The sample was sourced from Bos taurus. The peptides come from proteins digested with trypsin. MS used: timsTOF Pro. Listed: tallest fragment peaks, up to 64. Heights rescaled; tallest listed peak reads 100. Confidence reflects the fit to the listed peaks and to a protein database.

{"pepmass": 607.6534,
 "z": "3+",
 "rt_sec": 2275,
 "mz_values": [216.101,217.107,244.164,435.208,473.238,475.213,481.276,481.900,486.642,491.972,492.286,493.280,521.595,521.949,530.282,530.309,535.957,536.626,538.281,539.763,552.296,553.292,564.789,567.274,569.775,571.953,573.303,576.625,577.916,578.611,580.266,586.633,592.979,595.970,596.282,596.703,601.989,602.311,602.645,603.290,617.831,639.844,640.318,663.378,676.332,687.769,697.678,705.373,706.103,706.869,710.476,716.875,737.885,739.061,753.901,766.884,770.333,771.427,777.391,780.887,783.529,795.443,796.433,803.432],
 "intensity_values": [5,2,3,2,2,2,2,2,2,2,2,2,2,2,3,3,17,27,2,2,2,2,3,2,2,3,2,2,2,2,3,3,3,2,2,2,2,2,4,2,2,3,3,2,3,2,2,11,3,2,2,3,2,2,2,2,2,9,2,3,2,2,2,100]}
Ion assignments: 803.432: y14^2+, 535.957: y14^3+, 705.373: y12^2+, 216.101: b2, 640.318: y11-17^2+, 244.164: y2, 780.887: b14-17^2+, 492.286: y4, 601.989: parent-17^3+, 435.208: y7^2+
Best candidate: SQPVLKVEATM(ox)EFTPK
Probability: 0.80
Other candidates: none in contention
Precursor neutral mass: 1819.938 Da